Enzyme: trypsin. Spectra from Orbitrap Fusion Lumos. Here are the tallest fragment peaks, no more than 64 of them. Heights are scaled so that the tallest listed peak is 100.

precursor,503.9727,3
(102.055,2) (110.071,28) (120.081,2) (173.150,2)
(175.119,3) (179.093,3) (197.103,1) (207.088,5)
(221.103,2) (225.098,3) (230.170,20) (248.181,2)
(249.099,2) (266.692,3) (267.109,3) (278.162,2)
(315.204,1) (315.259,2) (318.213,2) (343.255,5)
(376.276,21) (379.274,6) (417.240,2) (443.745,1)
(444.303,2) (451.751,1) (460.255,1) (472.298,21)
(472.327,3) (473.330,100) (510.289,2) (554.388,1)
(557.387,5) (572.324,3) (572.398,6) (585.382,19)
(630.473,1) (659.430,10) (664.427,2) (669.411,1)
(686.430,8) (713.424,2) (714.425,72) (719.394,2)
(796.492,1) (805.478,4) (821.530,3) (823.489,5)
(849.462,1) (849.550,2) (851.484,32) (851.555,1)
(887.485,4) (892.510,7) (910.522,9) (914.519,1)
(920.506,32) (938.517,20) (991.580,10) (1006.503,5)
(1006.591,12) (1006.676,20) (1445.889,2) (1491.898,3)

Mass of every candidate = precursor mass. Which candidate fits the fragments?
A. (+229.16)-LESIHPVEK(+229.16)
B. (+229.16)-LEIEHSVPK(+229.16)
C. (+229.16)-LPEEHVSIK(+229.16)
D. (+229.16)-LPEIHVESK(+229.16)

B, that is, (+229.16)-LEIEHSVPK(+229.16).

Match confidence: 99%
Peak labels: 102.055 (immonium E), 110.071 (immonium H), 197.103 (int HS-CO), 207.088 (int HS-H2O), 225.098 (int HS), 230.170 (cleaved tag), 249.099 (int EH-H2O), 267.109 (int EH), 315.259 (a1), 343.255 (b1), 376.276 (y1), 417.240 (b5-H2O²⁺), 444.303 (a2), 472.298 (b2), 473.330 (y2), 510.289 (b7-H2O²⁺), 554.388 (y3-H2O), 557.387 (a3), 572.398 (y3), 585.382 (b3), 659.430 (y4), 686.430 (a4), 714.425 (b4), 796.492 (y5), 823.489 (a5), 851.484 (b5), 910.522 (a6), 920.506 (b6-H2O), 938.517 (b6)